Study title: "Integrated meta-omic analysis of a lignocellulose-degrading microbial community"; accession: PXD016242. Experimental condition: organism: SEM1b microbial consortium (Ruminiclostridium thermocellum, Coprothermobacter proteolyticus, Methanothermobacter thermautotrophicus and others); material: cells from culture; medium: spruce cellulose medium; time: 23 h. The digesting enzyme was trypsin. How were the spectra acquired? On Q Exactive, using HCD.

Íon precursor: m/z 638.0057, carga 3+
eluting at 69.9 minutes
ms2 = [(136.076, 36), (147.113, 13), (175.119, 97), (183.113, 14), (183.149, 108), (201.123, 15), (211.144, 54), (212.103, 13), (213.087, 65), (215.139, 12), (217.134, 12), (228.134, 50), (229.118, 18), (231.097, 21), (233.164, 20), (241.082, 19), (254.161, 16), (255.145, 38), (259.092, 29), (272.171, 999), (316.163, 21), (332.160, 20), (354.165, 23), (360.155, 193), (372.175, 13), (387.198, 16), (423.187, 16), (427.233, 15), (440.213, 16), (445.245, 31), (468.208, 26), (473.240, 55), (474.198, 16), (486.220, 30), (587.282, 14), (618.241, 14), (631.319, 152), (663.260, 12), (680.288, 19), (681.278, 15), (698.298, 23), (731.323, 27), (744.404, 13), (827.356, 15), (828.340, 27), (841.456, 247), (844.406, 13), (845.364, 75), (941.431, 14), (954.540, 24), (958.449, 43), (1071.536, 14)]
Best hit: EELNPDFILPLPFDPR, 90%
Monoisotopic mass: 1910.9778 Da; Error: +9.1 ppm; Explained intensity: 90%; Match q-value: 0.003; Source protein: Malic protein NAD-binding protein (Cthe_0344, A3DCA3); Location: 354-369; Measured neutral mass: 1910.995 Da; Peptide ends: one end was not made by the enzyme; Stretches of unproven order: P5-D6, P12-F13
Fragment matches: {"y1": 175.119, "y2": 272.171, "y3": 387.198, "y5": 631.319, "y5^2+": 316.163, "y6": 744.404, "y7": 841.456, "y8": 954.540, "b2": 259.092, "b3": 372.175, "b4": 486.220, "b6": 698.298, "b7": 845.364, "b8": 958.449, "b9": 1071.536, "y2-H2O": 254.161, "y2-NH3": 255.145, "b2-H2O": 241.082, "b3-H2O": 354.165, "b4-H2O": 468.208, "b6-H2O": 680.288, "b6-NH3": 681.278, "b7-H2O": 827.356, "b7-NH3": 828.340, "b8-NH3": 941.431, "a2": 231.097, "internal LP-CO": 183.149, "internal LP": 211.144, "internal NP": 212.103, "internal PD": 213.087, "internal LN": 228.134, "internal PDF": 360.155, "internal LNPD": 440.213, "internal PDFI": 473.240, "internal NPDF": 474.198}